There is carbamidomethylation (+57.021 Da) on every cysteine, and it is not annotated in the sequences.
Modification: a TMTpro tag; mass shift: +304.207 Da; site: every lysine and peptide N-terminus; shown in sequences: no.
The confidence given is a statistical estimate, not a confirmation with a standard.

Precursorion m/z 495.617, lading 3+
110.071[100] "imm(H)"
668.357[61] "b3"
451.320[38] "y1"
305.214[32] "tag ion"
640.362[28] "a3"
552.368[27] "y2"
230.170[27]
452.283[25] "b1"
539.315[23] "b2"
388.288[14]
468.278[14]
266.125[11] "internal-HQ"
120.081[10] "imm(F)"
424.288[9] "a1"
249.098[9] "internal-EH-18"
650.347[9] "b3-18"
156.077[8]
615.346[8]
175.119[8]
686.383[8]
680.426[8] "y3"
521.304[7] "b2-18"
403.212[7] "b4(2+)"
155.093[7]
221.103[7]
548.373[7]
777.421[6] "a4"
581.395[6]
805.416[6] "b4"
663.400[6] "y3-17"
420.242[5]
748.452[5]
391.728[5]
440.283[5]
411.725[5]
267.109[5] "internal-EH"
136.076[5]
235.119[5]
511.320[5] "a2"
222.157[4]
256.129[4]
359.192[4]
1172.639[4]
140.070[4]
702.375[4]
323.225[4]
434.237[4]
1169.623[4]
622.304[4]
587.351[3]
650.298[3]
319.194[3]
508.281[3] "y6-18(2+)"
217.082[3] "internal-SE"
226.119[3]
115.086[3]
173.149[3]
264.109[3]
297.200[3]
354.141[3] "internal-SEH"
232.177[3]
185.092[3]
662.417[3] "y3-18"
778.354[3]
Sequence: FSEHQTK
Confidence: 99%
Bond coverage: 6 of 6
Source protein: Collagen alpha-3(VI) chain (Col6a3, E9PWQ3)
Location: 889-895
Order not fixed by the main ion series: none

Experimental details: The sample under study is from Mus musculus. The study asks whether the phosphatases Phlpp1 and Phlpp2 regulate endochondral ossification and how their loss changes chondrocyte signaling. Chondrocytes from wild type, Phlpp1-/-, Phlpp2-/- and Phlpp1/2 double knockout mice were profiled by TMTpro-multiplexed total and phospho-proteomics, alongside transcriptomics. Conditions of this sample: material: chondrocytes; extract: total protein (unenriched); fraction: 07. Digestion: trypsin. What were the spectra measured on? Orbitrap Fusion Lumos.